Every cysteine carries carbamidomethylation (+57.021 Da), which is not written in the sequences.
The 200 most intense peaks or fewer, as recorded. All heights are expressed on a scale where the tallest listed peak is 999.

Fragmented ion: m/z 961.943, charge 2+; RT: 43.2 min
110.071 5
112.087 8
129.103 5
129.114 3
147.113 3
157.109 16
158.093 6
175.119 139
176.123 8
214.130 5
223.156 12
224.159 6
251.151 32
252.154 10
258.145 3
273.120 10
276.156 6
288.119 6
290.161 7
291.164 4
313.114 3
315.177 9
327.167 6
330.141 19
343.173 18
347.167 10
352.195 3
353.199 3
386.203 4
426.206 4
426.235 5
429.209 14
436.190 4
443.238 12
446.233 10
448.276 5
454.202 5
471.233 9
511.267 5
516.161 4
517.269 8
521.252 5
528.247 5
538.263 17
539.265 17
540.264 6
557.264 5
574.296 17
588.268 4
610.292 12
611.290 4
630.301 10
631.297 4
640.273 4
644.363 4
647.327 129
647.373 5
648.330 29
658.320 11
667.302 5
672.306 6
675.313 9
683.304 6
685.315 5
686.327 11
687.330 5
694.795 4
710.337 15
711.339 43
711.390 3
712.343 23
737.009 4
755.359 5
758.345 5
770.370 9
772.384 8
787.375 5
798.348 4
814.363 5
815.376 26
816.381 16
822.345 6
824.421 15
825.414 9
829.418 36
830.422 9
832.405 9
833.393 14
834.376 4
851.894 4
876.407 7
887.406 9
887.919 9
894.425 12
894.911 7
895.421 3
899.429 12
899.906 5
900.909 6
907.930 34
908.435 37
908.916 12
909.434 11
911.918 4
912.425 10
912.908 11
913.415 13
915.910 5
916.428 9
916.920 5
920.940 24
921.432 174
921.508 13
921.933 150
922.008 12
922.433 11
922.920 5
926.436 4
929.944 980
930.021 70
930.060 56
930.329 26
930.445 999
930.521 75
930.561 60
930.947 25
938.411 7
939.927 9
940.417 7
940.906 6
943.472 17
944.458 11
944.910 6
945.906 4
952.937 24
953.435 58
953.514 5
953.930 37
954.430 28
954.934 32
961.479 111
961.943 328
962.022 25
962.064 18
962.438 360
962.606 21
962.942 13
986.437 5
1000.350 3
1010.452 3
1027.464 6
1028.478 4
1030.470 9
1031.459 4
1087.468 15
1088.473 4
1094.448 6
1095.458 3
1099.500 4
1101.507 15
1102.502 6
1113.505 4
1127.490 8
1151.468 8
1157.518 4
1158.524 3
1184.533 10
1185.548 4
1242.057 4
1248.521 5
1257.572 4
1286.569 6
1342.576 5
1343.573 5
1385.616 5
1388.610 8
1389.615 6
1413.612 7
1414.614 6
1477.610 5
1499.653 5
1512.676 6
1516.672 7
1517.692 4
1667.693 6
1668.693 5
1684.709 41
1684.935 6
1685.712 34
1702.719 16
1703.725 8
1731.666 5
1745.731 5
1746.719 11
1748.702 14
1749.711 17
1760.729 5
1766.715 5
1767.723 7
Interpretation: RGEQGFM[+15.9949]GNTGPTGAVGDR
Match confidence: 0.90
Not ruled out: none found
Mods: oxidation on M7
Elemental formula: C77H123N27O29S
Calculated mass: 1921.8701 Da
Matched intensity: 42%
Backbone bonds with an ion: 9 of 18
Observed mass: 1921.871 Da
Stretches of unproven order: R1-G2, G5-T10, G11-T13, G17-D18
Peak assignments: 112.087 imm. R-NH3, 129.114 a1+, 157.109 y1-H2O+, 158.093 y1-NH3+, 175.119 y1+, 176.123 y1+ isotope, 214.130 b2+, 273.120 y2-NH3+, 315.177 a3+, 330.141 y3-NH3+, 343.173 b3+, 347.167 y3+, 429.209 y4-NH3+, 443.238 a4+, 446.233 y4+, 454.202 b4-NH3+, 471.233 b4+, 517.269 y5+, 557.264 y6-NH3+, 574.296 y6+, 658.320 y7-NH3+, 815.376 b8-CH4SO+, 816.381 b8-CH4SO+ isotope, 829.418 y9+, 830.422 y9+ isotope, 929.944 precursor-CH4SO++, 952.937 precursor-H2O++, 953.435 precursor-NH3++, 953.930 precursor-NH3++ isotope, 954.430 precursor-NH3++ 2nd isotope, 954.934 precursor-NH3++ 3rd isotope, 961.943 precursor++, 962.438 precursor++ isotope, 962.942 precursor++ 2nd isotope, 1030.470 b10-CH4SO+, 1388.610 b14-H2O+, 1389.615 b14-H2O+ isotope

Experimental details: Derived from Homo sapiens. Recorded for this sample: clinical group: histologically normal; time: fetal; material: placenta; extract: basic reversed-phase peptide fractionation; method: basic reversed-phase fractionation, LTQ Orbitrap Elite; fraction: 10. Ions fragmented via HCD.